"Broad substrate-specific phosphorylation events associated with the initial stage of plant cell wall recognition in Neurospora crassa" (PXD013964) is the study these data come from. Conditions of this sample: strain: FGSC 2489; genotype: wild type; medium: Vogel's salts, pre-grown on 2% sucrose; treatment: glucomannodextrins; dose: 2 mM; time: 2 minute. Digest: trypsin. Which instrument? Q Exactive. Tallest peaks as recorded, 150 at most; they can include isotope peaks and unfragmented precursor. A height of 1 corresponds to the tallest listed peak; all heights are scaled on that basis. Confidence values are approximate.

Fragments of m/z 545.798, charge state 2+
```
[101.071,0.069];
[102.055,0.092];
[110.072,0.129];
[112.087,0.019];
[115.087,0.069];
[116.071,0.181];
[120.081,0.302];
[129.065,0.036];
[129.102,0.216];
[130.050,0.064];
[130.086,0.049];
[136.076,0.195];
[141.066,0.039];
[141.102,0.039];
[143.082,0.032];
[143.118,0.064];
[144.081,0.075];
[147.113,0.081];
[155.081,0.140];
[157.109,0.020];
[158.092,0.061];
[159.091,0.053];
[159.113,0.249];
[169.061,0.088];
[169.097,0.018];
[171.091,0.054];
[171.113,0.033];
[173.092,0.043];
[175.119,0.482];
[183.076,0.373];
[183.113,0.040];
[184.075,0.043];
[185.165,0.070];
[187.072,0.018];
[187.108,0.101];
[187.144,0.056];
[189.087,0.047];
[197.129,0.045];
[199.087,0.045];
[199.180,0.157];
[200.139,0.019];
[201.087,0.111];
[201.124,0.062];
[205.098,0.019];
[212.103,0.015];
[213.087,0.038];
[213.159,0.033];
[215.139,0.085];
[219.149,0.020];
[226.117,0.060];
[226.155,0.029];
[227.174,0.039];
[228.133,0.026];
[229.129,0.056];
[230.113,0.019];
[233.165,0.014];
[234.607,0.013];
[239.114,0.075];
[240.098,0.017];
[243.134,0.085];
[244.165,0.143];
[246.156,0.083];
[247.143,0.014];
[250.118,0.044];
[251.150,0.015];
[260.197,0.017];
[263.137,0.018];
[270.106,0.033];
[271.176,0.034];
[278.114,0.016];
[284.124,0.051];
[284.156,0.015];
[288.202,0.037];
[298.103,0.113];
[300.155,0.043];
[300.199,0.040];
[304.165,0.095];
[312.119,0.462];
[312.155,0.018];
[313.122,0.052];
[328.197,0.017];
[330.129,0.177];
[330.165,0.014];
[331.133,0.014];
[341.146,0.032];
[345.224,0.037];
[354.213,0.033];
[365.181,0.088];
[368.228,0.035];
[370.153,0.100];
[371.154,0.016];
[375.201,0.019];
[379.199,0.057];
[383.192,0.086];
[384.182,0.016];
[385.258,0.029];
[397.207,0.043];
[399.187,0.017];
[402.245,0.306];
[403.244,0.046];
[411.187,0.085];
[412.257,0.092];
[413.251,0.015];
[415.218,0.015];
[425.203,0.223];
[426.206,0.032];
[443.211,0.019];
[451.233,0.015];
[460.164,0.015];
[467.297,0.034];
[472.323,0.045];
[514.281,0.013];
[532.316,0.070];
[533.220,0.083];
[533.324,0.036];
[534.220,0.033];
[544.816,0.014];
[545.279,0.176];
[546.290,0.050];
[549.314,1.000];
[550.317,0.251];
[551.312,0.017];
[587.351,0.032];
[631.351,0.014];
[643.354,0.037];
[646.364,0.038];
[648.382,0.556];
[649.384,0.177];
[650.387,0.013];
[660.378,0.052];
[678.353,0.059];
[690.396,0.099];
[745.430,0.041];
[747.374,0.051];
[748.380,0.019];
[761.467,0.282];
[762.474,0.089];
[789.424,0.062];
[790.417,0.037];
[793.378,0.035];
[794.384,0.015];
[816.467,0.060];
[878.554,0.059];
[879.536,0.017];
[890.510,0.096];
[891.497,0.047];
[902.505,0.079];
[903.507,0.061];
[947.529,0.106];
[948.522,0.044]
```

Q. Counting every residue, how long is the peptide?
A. 10 amino acid residues.

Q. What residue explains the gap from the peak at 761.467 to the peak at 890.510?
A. Measured gap 129.043 versus residue mass 129.043: a match to glutamate (E).

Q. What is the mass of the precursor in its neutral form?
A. By the relation M = (m/z − 1.00728) × 2, M is 1089.581 Da.

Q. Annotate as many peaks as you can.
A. 549.314 is y5, 648.382 is y6, 175.119 is y1, 312.119 is b3-H2O, 183.076 is b2-H2O, 402.245 is y4, 120.081 is immonium F, 761.467 is y7, 550.317 is y5 M+1, 425.203 is b4-H2O, 116.071 is a1, 330.129 is b3, 649.384 is y6 M+1, 201.087 is b2, 947.529 is y9, 890.510 is y8, 304.165 is internal VFG, 102.055 is immonium E, 762.474 is y7 M+1, 169.061 is internal GE-H2O, 243.134 is internal EL, 215.139 is internal EL-CO, 246.156 is y2, 185.165 is internal LV-CO, 143.118 is internal VA-CO, 158.092 is y1-NH3, 229.129 is y2-NH3, 313.122 is b3-H2O M+1, 300.155 is internal GEL, 173.092 is a2, 345.224 is y3, 171.113 is internal VA, 213.159 is internal LV, 426.206 is b4-H2O M+1, 228.133 is internal GVA, 157.109 is y1-H2O, 219.149 is internal VF-CO, 375.201 is internal FGVA, 112.087 is immonium R-NH3, 205.098 is internal FG, 443.211 is b4, 187.072 is internal GE, 328.197 is y3-NH3, 415.218 is a4, 631.351 is y6-NH3, 331.133 is b3 M+1, 247.143 is internal VF, 650.387 is y6 M+2

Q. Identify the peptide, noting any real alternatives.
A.
- E(+14.02)GELVFGVAR (confidence 90%)

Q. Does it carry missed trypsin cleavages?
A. Zero missed sites.

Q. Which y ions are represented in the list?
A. y1, y2, y3, y4, y5, y6, y7, y8 and y9.

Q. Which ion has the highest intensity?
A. That's y5 at m/z 549.314, in other words the last 5 residues (FGVAR), charge 1+.